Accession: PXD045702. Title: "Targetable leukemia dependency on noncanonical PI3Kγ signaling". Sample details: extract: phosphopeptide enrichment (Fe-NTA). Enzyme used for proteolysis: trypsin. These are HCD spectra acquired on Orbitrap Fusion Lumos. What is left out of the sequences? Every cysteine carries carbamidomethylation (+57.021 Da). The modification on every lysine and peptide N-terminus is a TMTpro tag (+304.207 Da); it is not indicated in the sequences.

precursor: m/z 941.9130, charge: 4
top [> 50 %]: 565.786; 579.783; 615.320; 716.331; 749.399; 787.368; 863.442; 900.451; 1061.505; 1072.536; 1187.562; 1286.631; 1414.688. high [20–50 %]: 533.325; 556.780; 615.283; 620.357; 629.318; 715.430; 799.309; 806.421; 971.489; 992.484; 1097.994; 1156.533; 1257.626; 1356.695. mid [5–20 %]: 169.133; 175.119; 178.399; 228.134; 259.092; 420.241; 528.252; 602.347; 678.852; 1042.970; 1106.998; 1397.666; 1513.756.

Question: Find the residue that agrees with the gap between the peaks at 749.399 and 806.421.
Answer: The step is 57.022; glycine (G) has residue mass 57.021 and matches it.

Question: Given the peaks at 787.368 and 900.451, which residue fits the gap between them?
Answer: The match is leucine or isoleucine (L/I): gap 113.083, residue mass 113.084.

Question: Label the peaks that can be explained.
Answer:
y(1)+ +R	175.119
y(4)+ +HTD	528.252
y(5)+ +S	615.283
y(6)+ +T	716.331
y(7)+ +A	787.368
y(8)+ +L	900.451
y(9)+ +A	971.489
y(10)+ +T	1072.536
y(11)+ +D	1187.562
y(12)+ +V	1286.631
y(13)+ +Q	1414.688
y(14)+ +V	1513.756
b(1)+ +D	420.241
b(2)+ +I	533.325
b(3)+ +S	620.357
b(4)+ +E	749.399
b(5)+ +G	806.421
b(6)+ +G	863.442
b(7)+ +E	992.484
y(13)-NH3+	1397.666
y(19)-H3PO4++	1042.970
y(20)-H3PO4++	1106.998
y(21)-H3PO4++	1156.533
b(3)-H2O+	602.347
b(8)-H3PO4+	1061.505
b(10)-H3PO4+	1257.626
b(11)-H3PO4+	1356.695
internal VQ	228.134
internal EE	259.092

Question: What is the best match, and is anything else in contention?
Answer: DISEGGES[Phospho]PVVQS[Phospho]DEEEVQVDTALATSHTDR
Reliability: firm

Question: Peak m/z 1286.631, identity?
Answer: The signal at m/z 1286.631 corresponds to y(12)+, namely the last 12 residues (VDTALATSHTDR), charge 1+.

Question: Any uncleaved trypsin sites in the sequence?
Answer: The peptide contains none.

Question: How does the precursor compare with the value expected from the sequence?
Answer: The error is -2.2 ppm relative to the theoretical m/z of 941.9151.

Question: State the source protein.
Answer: Dysbindin (DTNBP1, Q96EV8), residues 309 to 339.